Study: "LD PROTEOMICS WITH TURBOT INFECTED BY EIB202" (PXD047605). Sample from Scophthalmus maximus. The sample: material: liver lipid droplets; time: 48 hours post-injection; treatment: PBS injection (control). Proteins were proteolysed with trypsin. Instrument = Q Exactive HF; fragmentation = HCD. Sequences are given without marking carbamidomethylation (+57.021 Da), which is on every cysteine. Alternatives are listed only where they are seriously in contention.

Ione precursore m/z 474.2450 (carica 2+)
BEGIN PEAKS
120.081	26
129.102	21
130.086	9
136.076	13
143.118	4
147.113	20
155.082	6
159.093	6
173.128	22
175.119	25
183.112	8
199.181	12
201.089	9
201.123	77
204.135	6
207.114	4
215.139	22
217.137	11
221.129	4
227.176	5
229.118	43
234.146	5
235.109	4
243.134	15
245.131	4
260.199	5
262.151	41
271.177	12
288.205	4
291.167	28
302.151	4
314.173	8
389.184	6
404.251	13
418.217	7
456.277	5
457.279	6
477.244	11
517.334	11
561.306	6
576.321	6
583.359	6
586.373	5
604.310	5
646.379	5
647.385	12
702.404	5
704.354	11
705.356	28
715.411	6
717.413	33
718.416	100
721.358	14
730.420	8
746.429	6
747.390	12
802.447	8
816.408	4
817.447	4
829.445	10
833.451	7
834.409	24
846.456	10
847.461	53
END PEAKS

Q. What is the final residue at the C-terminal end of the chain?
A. K = lysine.

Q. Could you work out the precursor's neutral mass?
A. 946.475 Da, the result of (m/z minus 1.00728) times 2.

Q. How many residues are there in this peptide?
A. Residue count: 8.

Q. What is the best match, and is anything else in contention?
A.
1. IEEVWSGK - confident

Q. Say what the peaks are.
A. y1 +K = 147.113; y2 +G = 204.135; y3 +S = 291.167; y4 +W = 477.244; y5 +V = 576.321; y6 +E = 705.356; y7 +E = 834.409; b2 +IE = 243.134; y1-H2O = 129.102; y1-NH3 = 130.086; a2 = 215.139; W immonium = 159.093
Apparently also in the isolation window: VEAELLGSK, charge 2, m/z 473.27; its peaks: b2 = 229.118; y2 = 234.146; y4 = 404.251; y5 = 517.334; y6 = 646.379; y7 = 717.413; y8 = 846.456